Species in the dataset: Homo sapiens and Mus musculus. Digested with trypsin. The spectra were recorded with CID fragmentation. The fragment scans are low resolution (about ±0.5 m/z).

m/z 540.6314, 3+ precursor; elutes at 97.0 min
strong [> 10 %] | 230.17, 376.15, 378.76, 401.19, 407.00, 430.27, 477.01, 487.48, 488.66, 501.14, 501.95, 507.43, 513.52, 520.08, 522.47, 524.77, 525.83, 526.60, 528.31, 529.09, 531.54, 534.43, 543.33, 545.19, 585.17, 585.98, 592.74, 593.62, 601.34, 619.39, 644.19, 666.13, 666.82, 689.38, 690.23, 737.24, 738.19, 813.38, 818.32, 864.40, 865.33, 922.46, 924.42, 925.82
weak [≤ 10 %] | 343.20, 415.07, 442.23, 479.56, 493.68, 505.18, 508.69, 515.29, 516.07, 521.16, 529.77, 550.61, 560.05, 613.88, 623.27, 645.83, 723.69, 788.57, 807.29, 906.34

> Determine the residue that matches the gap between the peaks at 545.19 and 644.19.
Spacing 99.00 -> valine (V), residue mass 99.07.

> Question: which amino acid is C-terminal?
It is arginine (R).

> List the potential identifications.
[+229.1629]-TVDVYGHVTLMR
Confidence in the match: 99%

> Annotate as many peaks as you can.
520.08 = y4 | 501.14 = b7++ | 619.39 = y5 | 378.76 = y6++ | 534.43 = precursor-H2O+++ | 864.40 = b6 | 644.19 = b4 | 430.27 = b2 | 813.38 = y7 | 865.33 = b6 13C | 601.34 = b9++ or y5-H2O | 545.19 = b3 | 401.19 = y3-H2O | 807.29 = b5 | 521.16 = y4 13C | 723.69 = b11++ | 550.61 = b8++ | 645.83 = y11++

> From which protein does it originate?
Receptor-type tyrosine-protein phosphatase S (PTPRS, Q13332, Homo sapiens), residues 1614 to 1625 (shared; other genes: 1).

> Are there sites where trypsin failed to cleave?
No site was missed.